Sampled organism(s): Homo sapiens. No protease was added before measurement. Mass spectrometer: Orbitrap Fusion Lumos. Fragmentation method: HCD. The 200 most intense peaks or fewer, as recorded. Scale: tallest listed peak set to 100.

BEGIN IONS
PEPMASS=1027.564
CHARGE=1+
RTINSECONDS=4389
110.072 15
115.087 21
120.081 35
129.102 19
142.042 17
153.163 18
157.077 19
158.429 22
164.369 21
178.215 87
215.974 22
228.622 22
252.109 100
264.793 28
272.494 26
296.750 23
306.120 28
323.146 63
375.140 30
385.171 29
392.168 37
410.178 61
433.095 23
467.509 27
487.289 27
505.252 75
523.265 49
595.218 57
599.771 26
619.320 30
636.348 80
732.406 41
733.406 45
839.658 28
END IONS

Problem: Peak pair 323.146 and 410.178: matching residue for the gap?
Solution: The gap equals 87.032 and corresponds to serine (S), which has a residue mass of 87.032.

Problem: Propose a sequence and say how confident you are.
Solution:
1. NHASILIM(ox)L [0.99]

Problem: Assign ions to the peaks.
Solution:
b2	252.11
b6	636.35
b5-H2O	505.25
b3	323.15
b4	410.18
b5	523.27
b7-NH3	732.41
b4-H2O	392.17
b6-NH3	619.32
immonium H	110.07

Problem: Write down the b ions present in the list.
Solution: b2, b3, b4, b5 and b6.

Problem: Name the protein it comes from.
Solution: Inter-alpha-trypsin inhibitor heavy chain H1 (ITIH1, P19827), residues 393 to 401.

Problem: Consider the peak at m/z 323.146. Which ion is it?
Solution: The ion at m/z 323.146 is b3, corresponding to the first 3 residues (NHA), charge 1+.